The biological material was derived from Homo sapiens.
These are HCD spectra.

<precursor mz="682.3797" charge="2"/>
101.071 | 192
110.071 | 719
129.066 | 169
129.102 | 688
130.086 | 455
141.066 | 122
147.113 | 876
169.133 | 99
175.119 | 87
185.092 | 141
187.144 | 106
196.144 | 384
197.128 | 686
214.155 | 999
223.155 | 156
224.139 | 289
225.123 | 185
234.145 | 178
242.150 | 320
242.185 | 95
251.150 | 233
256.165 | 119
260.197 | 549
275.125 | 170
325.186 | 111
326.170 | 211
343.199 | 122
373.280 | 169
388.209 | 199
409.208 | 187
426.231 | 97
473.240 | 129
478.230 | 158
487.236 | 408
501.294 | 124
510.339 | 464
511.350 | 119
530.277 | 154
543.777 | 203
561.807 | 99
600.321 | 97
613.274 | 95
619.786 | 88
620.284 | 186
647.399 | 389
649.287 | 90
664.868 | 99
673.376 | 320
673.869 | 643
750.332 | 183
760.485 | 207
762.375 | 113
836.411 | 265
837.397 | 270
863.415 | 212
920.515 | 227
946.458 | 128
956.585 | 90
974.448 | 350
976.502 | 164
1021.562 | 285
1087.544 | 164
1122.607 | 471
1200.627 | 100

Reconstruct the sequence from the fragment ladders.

Precursor neutral mass is 1362.745 Da (m/z 682.3797, charge state 2+).

y series, C-terminal residue first, counted from water plus a proton (19.018):
y1 147.113: +128.095 = K
y2 260.197: +113.084 = L/I
y3 373.280: +113.083 = L/I
y4 510.339: +137.059 = H
y5 647.399: +137.060 = H
y6 760.485: +113.086 = L/I
y7 920.515: +160.030 = C(+57.02)
y8 1021.562: +101.047 = T
y9 1122.607: +101.045 = T
Step from the last y ion to MH+: 241.15 = possibly L/I + Q

The b ions, taken from the N-terminus, build up from a proton (1.007):
b2 242.150: +241.143 = possibly L/I + Q
b3 343.199: +101.049 = T

From these steps alone: (241.143 Da)TTC(+57.02)LHHLLK. L = Leu or Ile.

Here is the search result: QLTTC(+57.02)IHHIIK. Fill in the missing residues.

241.143 Da is QL, whose residues add up to 241.143.
Calculated mass 1362.744 Da; observed 1362.745 Da.

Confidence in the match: 99%
Annotation: {"214.155": "a(2)", "147.113": "y(1)", "110.071": "imm. H", "129.102": "y(1)-H2O", "673.869": "precursor-NH3 2+", "260.197": "y(2)", "1122.607": "y(9)", "510.339": "y(4)", "130.086": "y(1)-NH3", "487.236": "b(8)-H2O 2+", "647.399": "y(5)", "974.448": "b(8)-NH3", "242.150": "b(2)", "673.376": "precursor-H2O 2+", "224.139": "b(2)-H2O", "1021.562": "y(8)", "837.397": "b(7)-NH3", "836.411": "b(7)-H2O", "251.150": "internal-IH", "920.515": "y(7)", "326.170": "b(3)-NH3", "760.485": "y(6)", "543.777": "b(9)-H2O 2+", "388.209": "internal-IHH", "101.071": "a(1)", "225.123": "b(2)-NH3", "275.125": "internal-HH", "373.280": "y(3)", "1087.544": "b(9)-NH3", "223.155": "internal-IH-CO", "501.294": "internal-IHHI", "343.199": "b(3)", "325.186": "b(3)-H2O", "1200.627": "b(10)-NH3", "561.807": "y(9) 2+", "600.321": "b(10)-H2O 2+", "426.231": "b(4)-H2O", "242.185": "y(2)-H2O"}